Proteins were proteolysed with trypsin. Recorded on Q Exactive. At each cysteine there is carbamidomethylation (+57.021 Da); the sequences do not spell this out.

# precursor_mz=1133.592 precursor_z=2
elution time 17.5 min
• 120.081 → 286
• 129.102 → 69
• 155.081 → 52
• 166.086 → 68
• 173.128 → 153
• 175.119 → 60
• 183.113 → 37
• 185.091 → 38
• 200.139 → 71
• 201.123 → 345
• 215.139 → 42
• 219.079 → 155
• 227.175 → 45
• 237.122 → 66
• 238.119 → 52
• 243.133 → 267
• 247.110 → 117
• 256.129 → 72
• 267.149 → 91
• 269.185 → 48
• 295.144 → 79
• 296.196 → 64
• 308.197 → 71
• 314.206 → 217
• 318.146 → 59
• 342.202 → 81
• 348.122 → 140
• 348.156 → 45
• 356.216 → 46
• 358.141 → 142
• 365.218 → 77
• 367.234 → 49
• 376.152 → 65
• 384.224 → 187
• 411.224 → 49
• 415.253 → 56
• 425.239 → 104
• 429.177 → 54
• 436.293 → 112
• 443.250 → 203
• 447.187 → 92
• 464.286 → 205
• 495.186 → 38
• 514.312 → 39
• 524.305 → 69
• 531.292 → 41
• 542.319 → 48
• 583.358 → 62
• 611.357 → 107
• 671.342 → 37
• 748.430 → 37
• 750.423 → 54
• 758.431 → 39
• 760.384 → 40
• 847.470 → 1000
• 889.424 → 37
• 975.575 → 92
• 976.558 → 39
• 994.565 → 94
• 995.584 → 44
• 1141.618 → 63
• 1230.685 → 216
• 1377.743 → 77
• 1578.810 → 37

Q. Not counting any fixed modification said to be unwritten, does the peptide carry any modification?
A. Yes, the peptide carries oxidation on M6.

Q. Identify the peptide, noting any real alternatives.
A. SLLEVM[+15.9949]AEFPSAKPPLGVFFA (99%)

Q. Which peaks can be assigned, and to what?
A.
847.47 y8
201.12 b2
120.08 immonium F
243.13 int. LE
314.21 b3
1230.69 y12
464.29 int. PPLGV
443.25 b4
384.22 int. PSAK
219.08 int. M[+15.9949]A
173.13 a2
358.14 int. EVM[+15.9949]-H2O
348.12 int. M[+15.9949]AE
247.11 int. VM[+15.9949]
436.29 int. KPPL
611.36 int. PPLGVF
425.24 b4-H2O
447.19 int. EVM[+15.9949]A
975.58 y9
267.15 int. FF-CO
342.20 int. LEV
295.14 int. FF
1377.74 y13
365.22 int. PPLG
256.13 int. PSA
200.14 int. AK
308.20 int. PPL
524.31 b5-H2O
237.12 y2
376.15 int. EVM[+15.9949]
296.20 b3-H2O
318.15 int. VM[+15.9949]A
415.25 a4
750.42 y7
238.12 int. PSA-H2O
367.23 int. PLGV
542.32 b5
356.22 int. LLE
227.18 int. LL
348.16 int. AEF
215.14 int. LE-CO
760.38 b7
495.19 int. M[+15.9949]AEF
185.09 int. PS
183.11 b2-H2O
671.34 b6-H2O
889.42 b8

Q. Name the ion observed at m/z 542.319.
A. mz=542.319; ion=b5; description=the first 5 residues (SLLEV), charge 1+

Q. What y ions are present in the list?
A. y2, y7, y8, y9, y12 and y13.

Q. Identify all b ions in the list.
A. b2, b3, b4, b5, b7 and b8.